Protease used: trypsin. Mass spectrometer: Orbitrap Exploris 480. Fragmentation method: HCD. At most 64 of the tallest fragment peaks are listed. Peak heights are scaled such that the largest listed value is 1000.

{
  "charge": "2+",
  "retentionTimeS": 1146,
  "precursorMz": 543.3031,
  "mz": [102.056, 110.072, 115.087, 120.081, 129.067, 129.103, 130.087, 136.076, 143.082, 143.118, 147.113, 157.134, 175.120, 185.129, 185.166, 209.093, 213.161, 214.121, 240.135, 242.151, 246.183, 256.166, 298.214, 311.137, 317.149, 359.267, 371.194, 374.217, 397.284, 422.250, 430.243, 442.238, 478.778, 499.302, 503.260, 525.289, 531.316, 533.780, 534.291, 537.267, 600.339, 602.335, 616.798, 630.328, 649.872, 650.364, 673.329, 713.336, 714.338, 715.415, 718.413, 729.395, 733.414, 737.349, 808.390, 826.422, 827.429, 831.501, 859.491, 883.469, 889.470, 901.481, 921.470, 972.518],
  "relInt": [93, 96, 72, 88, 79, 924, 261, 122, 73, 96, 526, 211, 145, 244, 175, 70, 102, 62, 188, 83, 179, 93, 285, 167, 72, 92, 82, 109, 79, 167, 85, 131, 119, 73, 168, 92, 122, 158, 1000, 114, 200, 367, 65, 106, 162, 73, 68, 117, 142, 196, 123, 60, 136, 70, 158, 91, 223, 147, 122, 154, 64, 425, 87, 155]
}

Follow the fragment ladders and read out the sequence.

The precursor has m/z 543.3031 and charge 2+, which gives a neutral mass of 1084.592 Da.

Take water plus a proton (19.018) as the start and read the y series from the C-terminus:
y1 175.120: +156.102 = R
y(n) 374.217: +199.097 = a gap that may be A + Q (this step gives no order)
y(n) 503.260: +129.043 = E
y(n) 602.335: +99.075 = V
y(n) 715.415: +113.080 = L/I
y(n) 901.481: +186.066 = a gap that may be W, or A + D, or E + G (this step gives no order)
y(n) 972.518: +71.037 = A
From the last y ion up to MH+: 113.08 = L/I

b-ion ladder, read starting at the N-terminus, from a single proton (1.007):
b2 185.129: +184.122 = a gap that may be A + L/I (this step gives no order)
b3 242.151: +57.022 = G
b4 371.194: +129.043 = E

So far the sequence reads LAGELVE<199.097>R, with masses in place of the unread parts. I and L are not distinguished.

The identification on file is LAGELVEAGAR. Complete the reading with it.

199.097: AGA, 199.096 by calculation
The peptide's calculated mass is 1084.588 Da.

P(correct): 0.99
Annotated peaks:
102.056,imm(E)
157.134,a2
175.120,y1
185.129,b2
242.151,b3
371.194,b4
374.217,y4
442.238,y9-H2O++
503.260,y5
602.335,y6
715.415,y7
827.429,y8-NH3
883.469,y9-H2O
901.481,y9
972.518,y10